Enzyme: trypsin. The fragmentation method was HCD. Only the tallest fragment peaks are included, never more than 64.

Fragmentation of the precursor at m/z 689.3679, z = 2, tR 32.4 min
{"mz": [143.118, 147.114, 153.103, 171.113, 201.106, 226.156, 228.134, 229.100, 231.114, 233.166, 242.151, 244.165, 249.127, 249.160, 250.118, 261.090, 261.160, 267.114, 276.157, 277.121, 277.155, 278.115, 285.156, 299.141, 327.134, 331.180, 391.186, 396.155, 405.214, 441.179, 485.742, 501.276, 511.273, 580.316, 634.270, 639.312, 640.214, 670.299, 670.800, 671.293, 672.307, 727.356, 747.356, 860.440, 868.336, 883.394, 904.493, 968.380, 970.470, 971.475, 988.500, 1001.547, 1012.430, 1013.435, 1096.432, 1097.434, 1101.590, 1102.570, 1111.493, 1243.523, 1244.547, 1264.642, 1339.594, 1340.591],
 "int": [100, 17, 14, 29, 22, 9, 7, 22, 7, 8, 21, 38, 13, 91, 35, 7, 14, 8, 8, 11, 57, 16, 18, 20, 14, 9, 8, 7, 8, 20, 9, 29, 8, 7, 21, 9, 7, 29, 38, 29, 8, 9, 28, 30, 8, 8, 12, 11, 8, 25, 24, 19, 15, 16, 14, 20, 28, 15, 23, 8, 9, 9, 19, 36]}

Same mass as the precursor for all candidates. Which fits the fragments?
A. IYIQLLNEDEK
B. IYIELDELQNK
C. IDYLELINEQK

Chosen: A (IYIQLLNEDEK).

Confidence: firm, 99%
Matched peaks: y1 = 147.11 | a2 = 249.16 | y2 = 276.16 | b2 = 277.16 | y3 = 391.19 | internal YIQ = 405.21 | y8-H2O++ = 485.74 | b4-NH3 = 501.28 | y5 = 634.27 | y6 = 747.36 | y7 = 860.44 | y8-NH3 = 971.48 | y8 = 988.50 | y9 = 1101.59 | b9 = 1102.57 | y10 = 1264.64
Likely interfering peptide: GLNYYLPMVEEDEHEPK, charge 3, m/z 688.32; its peaks: b2 = 171.11 | y2 = 244.17 | b3 = 285.16 | y5 = 639.31 | y8 = 1012.43 | y9 = 1111.49 | y11 = 1339.59